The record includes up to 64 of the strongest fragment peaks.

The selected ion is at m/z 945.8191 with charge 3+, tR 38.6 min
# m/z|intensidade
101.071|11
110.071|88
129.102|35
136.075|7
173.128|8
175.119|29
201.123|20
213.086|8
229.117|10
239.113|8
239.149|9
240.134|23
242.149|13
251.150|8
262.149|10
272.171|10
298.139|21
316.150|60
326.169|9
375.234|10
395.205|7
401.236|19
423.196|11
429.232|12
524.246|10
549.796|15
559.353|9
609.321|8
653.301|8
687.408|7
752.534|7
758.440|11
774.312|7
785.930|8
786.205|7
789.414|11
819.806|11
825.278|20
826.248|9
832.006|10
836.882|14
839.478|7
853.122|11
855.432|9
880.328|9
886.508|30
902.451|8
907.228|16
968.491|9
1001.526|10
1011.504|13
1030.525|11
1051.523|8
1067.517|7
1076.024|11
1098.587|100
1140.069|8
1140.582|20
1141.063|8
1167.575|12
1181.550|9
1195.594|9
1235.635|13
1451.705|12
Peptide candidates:
1) LSDLQKEAEKLESEHPDQAQAILSR [confident, 99%]
Precursor mass error: -2.0 ppm | Explained intensity: 61% | Bonds covered: 17 of 24 | Protein match: Spectrin beta chain, non-erythrocytic 1 (Sptbn1, Q62261) | Protein's organism: Mus musculus | Observed mass: 2834.435 Da | Stretches of unproven order: L1-S2, A8-E12, S13-E14, A21-I22
Peaks accounted for: 101.071 [imm Q]; 110.071 [imm H]; 173.128 [a2]; 175.119 [y1]; 201.123 [b2]; 213.086 [internal PD]; 229.117 [internal DL]; 242.149 [internal LQ]; 262.149 [y2]; 298.139 [b3-H2O]; 316.150 [b3]; 375.234 [y3]; 401.236 [a4]; 429.232 [b4]; 549.796 [y10^2+]; 559.353 [y5]; 609.321 [y11-H2O^2+]; 687.408 [y6]; 758.440 [y7]; 886.508 [y8]; 902.451 [y16-H2O^2+]; 1001.526 [y9]; 1011.504 [y18^2+]; 1067.517 [y19-NH3^2+]; 1076.024 [y19^2+]; 1098.587 [y10]; 1140.069 [y20^2+]; 1195.594 [y21-NH3^2+]; 1235.635 [y11]; 1451.705 [y13]

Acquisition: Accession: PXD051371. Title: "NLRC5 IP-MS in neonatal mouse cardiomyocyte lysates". This one is from Mus musculus. Digestion protease: trypsin. The instrument was Q Exactive HF, and the fragmentation method was HCD.